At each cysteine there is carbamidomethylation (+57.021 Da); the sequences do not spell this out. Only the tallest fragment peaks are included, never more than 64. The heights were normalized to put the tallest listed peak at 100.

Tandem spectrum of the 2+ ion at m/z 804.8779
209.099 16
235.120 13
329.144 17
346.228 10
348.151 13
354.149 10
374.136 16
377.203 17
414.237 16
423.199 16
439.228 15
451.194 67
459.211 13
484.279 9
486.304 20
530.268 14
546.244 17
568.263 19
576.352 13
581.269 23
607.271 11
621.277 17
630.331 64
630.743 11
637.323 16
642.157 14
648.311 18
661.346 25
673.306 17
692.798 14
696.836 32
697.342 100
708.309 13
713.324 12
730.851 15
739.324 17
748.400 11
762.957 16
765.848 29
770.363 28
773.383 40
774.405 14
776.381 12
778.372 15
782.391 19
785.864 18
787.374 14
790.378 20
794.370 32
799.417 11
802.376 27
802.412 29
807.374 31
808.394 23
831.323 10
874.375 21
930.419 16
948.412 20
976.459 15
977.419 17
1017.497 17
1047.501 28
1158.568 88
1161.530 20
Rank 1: SEPHPIGDDAAAAETK [90%]
PTMs: none | Chemical formula: C67H105N19O27 | Calculated monoisotopic mass: 1607.7427 Da | Explained intensity: 28% | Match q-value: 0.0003 | From protein: Glucose-6-phosphate/phosphate translocator 1, chloroplastic (GPT1, Q9M5A9) | Location: 73-88 | Neutral mass: 1607.741 Da | Order taken from the database: S1-E2, P5-D8, E14-K16
Fragment assignments:
1158.57 y12
451.19 b4
696.84 y14^2+
661.35 y7
581.27 b12^2+
874.38 y9-NH3
948.41 b9
1161.53 b12
648.31 y13^2+
377.20 y3
329.14 DAAA internal
930.42 y10-H2O
423.20 a4
776.38 y8

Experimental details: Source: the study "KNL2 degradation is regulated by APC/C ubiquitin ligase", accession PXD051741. Species of origin: Arabidopsis thaliana. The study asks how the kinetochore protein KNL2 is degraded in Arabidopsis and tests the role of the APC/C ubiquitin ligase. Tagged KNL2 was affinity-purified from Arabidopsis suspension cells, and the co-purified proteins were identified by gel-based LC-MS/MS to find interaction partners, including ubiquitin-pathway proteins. Sample conditions: extract: IgG bead affinity purification, in-gel tryptic digest. Protease used: trypsin. For these measurements the instrument was maXis.